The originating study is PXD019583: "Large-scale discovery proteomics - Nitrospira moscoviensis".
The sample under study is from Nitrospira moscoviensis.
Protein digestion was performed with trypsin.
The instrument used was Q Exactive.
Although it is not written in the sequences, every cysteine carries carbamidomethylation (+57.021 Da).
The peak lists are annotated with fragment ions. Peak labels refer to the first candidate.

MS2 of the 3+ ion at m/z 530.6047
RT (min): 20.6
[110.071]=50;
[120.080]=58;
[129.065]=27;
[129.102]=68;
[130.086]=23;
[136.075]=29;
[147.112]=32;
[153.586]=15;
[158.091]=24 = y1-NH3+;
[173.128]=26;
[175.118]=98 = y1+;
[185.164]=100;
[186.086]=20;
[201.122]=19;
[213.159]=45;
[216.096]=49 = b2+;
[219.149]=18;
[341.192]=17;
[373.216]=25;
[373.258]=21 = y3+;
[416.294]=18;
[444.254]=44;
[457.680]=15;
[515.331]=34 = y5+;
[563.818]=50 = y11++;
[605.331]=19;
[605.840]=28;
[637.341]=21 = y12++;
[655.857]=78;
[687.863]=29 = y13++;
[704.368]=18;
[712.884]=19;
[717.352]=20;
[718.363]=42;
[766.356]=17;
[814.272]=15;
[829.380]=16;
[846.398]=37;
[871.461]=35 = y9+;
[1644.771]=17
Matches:
* TNTM[Oxidation]VRPGSDAAVVR, 99%
Mods: oxidation on M4
Elemental formula: C64H112N22O23S
Theoretical neutral mass: 1588.7991 Da
Mass error: -4.3 ppm
Intensity explained: 27%
Backbone bonds with an ion: 7 of 14
Protein match: Phosphoribosylformylglycinamidine synthase subunit PurL (purL, A0A0K2G9U4)
Protein positions: 427-441
Taxon: Nitrospira moscoviensis
Observed mass: 1588.792 Da